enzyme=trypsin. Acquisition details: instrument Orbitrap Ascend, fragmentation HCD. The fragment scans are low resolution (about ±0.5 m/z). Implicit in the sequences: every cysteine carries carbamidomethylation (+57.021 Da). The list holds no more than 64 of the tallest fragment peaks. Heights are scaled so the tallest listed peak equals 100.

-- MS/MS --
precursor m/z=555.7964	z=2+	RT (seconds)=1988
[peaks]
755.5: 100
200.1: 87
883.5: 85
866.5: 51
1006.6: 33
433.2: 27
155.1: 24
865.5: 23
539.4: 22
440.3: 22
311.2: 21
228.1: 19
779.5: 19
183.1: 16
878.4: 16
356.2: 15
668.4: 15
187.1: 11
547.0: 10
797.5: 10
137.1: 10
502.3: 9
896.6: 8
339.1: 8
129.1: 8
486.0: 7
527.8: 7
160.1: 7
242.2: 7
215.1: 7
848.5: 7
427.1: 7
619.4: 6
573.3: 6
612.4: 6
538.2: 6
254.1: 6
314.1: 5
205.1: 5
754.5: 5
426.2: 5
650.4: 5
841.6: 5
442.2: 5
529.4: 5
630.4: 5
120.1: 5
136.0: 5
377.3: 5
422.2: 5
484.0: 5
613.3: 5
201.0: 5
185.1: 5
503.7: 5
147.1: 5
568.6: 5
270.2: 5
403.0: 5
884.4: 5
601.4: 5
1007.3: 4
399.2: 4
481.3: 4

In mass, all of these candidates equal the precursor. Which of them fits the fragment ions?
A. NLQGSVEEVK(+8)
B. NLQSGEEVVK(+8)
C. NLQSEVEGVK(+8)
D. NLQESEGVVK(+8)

C, namely NLQSEVEGVK(+8). Series b and y, matched ions: 7 for A, 8 for B, 12 for C and 10 for D.

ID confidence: almost certain, 99%
Interpreted peaks: y1+ 155.1; y2+ 254.1; y3+ 311.2; y4+ 440.3; y5+ 539.4; y5++ 270.2; y6+ 668.4; y7+ 755.5; y8+ 883.5; y8++ 442.2; b2+ 228.1; b3+ 356.2; y1-H2O+ 137.1; y4-H2O+ 422.2; y6-H2O+ 650.4; y8-H2O+ 865.5; y8-H2O++ 433.2; b4-NH3+ 426.2; a2+ 200.1; precursor-H2O++ 547.0; y8+ M+1 884.4